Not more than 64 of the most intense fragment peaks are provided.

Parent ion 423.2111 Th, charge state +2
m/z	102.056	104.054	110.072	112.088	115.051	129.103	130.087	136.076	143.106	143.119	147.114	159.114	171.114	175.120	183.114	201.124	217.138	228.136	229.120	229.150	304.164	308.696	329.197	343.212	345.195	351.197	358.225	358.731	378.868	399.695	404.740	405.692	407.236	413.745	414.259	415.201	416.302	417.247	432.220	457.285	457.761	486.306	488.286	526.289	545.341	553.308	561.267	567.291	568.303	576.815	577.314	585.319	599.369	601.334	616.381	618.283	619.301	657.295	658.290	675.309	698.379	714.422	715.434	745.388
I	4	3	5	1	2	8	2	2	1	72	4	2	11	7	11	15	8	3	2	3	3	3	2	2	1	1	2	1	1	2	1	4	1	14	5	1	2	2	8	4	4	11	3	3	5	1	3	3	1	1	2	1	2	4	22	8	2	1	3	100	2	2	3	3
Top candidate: GIGGEQER
Confidence in the match: firm
Mods: none
Matched intensity: 54%
Cleavages seen: 6 of 7
From protein: Peptidase S1C (DEACI_2844, A0A8S0WZU4)
Location: 18-25
Stretches of unproven order: G1-I2
Peak identities: y1 175.120, y2 304.164, y3 432.220, y4 561.267, y5 618.283, y6 675.309, b2 171.114, b3 228.136, y3-NH3 415.201, y6-H2O 657.295, y6-NH3 658.290, a2 143.119, internal GG 115.051, imm E 102.056, imm R-NH3 112.088

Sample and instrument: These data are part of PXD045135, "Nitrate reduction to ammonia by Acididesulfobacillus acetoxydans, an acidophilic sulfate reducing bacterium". The sample derives from Acididesulfobacillus acetoxydans. Sample conditions: strain: DSM 29876; material: cells; medium: anoxic basal medium with glycerol and yeast extract; time: mid-exponential phase; treatment: sulfate as electron acceptor (20 mM sulfate). The peptides come from proteins digested with trypsin. Instrument and fragmentation method: Orbitrap Exploris 480, HCD.